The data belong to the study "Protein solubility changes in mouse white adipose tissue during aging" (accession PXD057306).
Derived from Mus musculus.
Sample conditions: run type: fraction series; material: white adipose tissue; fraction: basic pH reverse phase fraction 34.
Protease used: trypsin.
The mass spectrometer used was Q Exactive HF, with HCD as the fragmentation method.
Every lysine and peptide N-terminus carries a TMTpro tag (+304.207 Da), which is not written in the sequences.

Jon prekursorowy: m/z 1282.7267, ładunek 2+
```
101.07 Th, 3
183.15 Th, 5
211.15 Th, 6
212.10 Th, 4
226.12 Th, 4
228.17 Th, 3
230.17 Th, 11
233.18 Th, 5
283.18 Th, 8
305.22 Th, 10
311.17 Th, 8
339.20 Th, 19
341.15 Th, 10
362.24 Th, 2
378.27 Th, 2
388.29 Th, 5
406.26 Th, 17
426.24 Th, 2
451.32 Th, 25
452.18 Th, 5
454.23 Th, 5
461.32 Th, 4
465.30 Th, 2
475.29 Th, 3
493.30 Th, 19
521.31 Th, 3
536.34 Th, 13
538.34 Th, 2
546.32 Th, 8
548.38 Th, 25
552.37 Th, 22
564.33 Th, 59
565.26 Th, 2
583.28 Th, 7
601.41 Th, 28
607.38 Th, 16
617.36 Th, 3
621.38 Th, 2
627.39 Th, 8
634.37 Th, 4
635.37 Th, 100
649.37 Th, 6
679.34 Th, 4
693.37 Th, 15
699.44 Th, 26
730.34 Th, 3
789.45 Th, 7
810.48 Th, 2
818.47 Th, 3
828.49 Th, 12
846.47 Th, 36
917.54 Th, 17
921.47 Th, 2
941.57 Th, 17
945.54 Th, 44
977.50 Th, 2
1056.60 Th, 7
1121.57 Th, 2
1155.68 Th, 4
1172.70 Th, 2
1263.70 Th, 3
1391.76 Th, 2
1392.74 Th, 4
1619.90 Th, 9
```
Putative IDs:
- TSAAPGGVPLQPQDLEFTK 0.99
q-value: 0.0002 | Taxon: Mus musculus | Neutral mass: 2563.439 Da
Peak labels:
635.37 b4
564.33 b3
945.54 b8
846.47 b7
699.44 y3
451.32 y1
552.37 y2
493.30 b2
339.20 int(PLQ)
406.26 b1
917.54 a8
941.57 y5
607.38 a4
536.34 a3
828.49 y4
305.22 cleaved tag
341.15 int(PQD)
1619.90 y11
311.17 int(PGGV)
546.32 b3-H2O
583.28 int(PQDLE)
1056.60 y6
789.45 b6
211.15 int(PL)
183.15 int(PL-CO)
454.23 int(PQDL)
679.34 int(PLQPQD)
1155.68 b10
226.12 int(QP)
212.10 int(PGG)
1392.74 y9-NH3
1263.70 y8-H2O
475.29 b2-H2O
101.07 imm. Q
730.34 int(PQDLEF)
521.31 int(PGGVPL)
617.36 b4-H2O
818.47 a7
1391.76 y9-H2O
465.30 a2
810.48 y4-H2O
378.27 a1